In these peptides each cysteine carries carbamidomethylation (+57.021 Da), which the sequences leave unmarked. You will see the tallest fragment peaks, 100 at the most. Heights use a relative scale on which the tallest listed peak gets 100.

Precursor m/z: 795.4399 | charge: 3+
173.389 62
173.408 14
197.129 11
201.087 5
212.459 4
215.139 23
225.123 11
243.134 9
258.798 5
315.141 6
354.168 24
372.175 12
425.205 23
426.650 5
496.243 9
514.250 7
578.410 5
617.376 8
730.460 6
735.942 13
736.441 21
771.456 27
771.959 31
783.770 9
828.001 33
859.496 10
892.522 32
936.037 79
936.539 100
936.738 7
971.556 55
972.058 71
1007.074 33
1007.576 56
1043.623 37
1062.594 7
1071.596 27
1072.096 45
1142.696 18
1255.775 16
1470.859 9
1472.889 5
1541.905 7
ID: ELEAASELASQLVALEINLSKR [very high]
Elemental formula: C103H178N28O36
Theoretical neutral mass: 2383.2959 Da
Explained intensity: 87%
Cleavages seen: 14 of 21
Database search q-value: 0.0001
From protein: Large ribosomal subunit protein bL9 (rplI, A0A0D8FVP4)
Residues: 61-82
Observed mass: 2383.298 Da
Order taken from the database: E1-L2, S10-Q11, A14-L15, N18-R22
Explained peaks:
* 617.376 = y(5)
* 730.460 = y(6)
* 859.496 = y(7)
* 1043.623 = y(9)
* 1142.696 = y(10)
* 1255.775 = y(11)
* 1470.859 = y(13)
* 735.942 = y(13)²⁺
* 1541.905 = y(14)
* 771.456 = y(14)²⁺
* 828.001 = y(15)²⁺
* 892.522 = y(16)²⁺
* 936.037 = y(17)²⁺
* 971.556 = y(18)²⁺
* 1007.074 = y(19)²⁺
* 1071.596 = y(20)²⁺
* 243.134 = b(2)
* 372.175 = b(3)
* 514.250 = b(5)
* 1062.594 = y(20)-H2O²⁺
* 225.123 = b(2)-H2O
* 354.168 = b(3)-H2O
* 425.205 = b(4)-H2O
* 496.243 = b(5)-H2O
* 215.139 = a(2)
* 201.087 = int EA
* 736.441 = y(13)²⁺ isotope
* 771.959 = y(14)²⁺ isotope
* 936.539 = y(17)²⁺ isotope
* 972.058 = y(18)²⁺ isotope
* 1007.576 = y(19)²⁺ isotope
* 1072.096 = y(20)²⁺ isotope

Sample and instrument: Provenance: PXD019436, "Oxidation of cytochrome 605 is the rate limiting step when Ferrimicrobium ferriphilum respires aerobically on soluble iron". The sample analysed here came from Ferrimicrobium acidiphilum DSM 19497. Recorded for this sample: run type: fraction series; strain: DSM 19497; material: cells; fraction: basic reverse phase fraction 02. Protein cleavage by trypsin. Measured on Orbitrap Fusion (HCD).